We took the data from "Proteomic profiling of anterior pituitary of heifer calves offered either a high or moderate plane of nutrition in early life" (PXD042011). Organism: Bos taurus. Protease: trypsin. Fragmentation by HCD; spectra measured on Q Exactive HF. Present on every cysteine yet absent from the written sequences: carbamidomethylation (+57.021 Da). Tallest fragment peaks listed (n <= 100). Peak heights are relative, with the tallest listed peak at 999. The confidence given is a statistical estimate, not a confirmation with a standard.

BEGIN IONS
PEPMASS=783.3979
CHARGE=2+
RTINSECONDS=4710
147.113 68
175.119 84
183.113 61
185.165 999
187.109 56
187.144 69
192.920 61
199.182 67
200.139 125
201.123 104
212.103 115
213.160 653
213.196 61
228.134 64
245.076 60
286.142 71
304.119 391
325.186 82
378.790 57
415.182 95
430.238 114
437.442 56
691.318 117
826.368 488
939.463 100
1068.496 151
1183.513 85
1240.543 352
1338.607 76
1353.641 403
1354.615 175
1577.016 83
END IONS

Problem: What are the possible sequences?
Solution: VILGDELPRFYDE
Est. probability: 99%
Lower-ranked matches: none

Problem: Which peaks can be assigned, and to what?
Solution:
- 185.165: a2
- 213.160: b2
- 245.076: y2-H2O
- 415.182: int LGDE
- 826.368: y6
- 939.463: y7
- 1068.496: y8
- 1183.513: y9
- 1240.543: y10
- 1353.641: y11

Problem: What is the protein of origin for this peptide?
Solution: Proteasome subunit beta type-9 (PSMB9, Q3SZC2), residues 207 to 219.

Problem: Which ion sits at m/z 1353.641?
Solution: The identity of the m/z 1353.641 peak is y11: the last 11 residues (LGDELPRFYDE), charge 1+.